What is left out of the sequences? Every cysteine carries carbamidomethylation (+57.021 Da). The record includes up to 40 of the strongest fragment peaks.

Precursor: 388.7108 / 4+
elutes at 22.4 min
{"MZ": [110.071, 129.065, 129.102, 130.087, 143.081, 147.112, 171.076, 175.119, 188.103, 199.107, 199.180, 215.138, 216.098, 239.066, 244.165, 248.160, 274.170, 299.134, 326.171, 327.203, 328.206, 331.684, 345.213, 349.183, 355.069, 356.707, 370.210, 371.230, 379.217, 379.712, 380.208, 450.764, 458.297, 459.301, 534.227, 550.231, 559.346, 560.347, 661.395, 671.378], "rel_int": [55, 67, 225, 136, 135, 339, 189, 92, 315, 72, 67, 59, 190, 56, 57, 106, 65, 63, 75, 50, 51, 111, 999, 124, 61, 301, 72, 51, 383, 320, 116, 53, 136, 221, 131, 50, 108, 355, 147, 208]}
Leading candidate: none found

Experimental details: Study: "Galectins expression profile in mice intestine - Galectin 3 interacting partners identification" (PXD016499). The sample was taken from Mus musculus. Sample conditions: strain: C57BL/6; material: jejunum enterocytes. The sample was digested using trypsin. Fragmentation | HCD.